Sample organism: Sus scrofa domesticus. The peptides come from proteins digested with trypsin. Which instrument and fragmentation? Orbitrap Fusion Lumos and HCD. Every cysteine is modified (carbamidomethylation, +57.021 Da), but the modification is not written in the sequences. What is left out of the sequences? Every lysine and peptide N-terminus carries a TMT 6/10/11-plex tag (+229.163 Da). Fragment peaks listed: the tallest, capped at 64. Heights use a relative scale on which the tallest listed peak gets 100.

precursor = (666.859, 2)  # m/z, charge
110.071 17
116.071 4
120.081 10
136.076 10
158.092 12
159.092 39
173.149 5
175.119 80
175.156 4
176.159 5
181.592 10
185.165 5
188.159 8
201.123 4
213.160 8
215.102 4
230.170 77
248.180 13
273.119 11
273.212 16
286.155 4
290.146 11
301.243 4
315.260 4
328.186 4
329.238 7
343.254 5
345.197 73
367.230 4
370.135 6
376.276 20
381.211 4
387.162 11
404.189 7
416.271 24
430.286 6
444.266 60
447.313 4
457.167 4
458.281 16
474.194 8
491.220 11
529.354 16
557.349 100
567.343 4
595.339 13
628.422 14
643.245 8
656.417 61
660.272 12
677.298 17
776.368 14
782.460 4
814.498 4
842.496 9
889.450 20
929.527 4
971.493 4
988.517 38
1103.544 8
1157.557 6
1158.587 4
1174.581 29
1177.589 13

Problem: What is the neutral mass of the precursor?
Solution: Evaluating 2 × (m/z − 1.00728) gives 1331.703 Da.

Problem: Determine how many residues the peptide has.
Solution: Length: 9 residues.

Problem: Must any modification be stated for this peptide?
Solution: Negative.

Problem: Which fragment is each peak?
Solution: 175.119 y1 +R, 290.146 y2 +D, 404.189 y3 +N, 491.220 y4 +S, 677.298 y5 +W, 776.368 y6 +V, 889.450 y7 +L, 988.517 y8 +V, 345.197 b1 +D, 444.266 b2 +V, 557.349 b3 +L, 656.417 b4 +V, 842.496 b5 +W, 929.527 b6 +S, 1158.587 b8 +ND, 158.092 y1-17, 273.119 y2-17, 387.162 y3-17, 474.194 y4-17, 660.272 y5-17, 971.493 y8-17, 416.271 a2, 529.354 a3, 628.422 a4, 814.498 a5, 185.165 internal VL-28, 213.160 internal VL, 286.155 internal VW, 159.092 immonium W, 230.170 cleaved tag

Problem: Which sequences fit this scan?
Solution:
1. DVLVWSNDR: 99%